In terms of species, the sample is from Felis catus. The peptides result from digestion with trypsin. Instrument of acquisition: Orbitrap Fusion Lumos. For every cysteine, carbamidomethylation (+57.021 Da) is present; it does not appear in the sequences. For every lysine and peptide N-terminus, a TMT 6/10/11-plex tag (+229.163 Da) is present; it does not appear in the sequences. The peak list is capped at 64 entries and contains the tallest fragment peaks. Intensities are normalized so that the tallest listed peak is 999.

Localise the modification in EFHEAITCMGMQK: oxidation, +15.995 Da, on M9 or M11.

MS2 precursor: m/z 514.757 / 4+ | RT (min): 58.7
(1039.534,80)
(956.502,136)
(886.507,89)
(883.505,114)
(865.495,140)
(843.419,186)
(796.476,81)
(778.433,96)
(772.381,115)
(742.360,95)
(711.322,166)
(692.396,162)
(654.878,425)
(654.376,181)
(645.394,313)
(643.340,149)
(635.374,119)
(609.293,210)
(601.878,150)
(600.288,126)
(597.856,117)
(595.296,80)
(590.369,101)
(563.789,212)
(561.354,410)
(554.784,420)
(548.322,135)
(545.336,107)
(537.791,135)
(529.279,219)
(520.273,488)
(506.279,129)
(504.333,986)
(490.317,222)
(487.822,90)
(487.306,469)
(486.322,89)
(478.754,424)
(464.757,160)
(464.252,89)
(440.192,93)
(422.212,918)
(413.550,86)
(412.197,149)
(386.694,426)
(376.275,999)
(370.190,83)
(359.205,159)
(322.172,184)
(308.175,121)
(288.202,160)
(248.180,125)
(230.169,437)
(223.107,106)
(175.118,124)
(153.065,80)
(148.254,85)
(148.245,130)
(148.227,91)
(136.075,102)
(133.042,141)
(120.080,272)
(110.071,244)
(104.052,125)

y3 at 635.374, y4 at 692.396 and b10++ at 711.322: consistent with M9, not with M11. With the modification at M9, the peptide reads EFHEAITCM[+15.9949]GMQK.

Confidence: 0.99
Peaks accounted for: y1 +K 376.28, y2 +Q 504.33, y3 +M 635.37, y4 +G 692.40, b2 +EF 506.28, b3 +H 643.34, b3++ 322.17, b4 +E 772.38, b4++ 386.69, b5 +A 843.42, b5++ 422.21, b6 +I 956.50, b6++ 478.75, b7++ +T 529.28, b8++ +C 609.29, b10++ +M[+15.9949]G 711.32, y2-H2O 486.32, y2-NH3 487.31, b7-H2O 1039.53, b7-H2O++ 520.27, b8-H2O++ 600.29, M immonium 104.05, H immonium 110.07, F immonium 120.08, C(cam) immonium 133.04, tag ion 230.17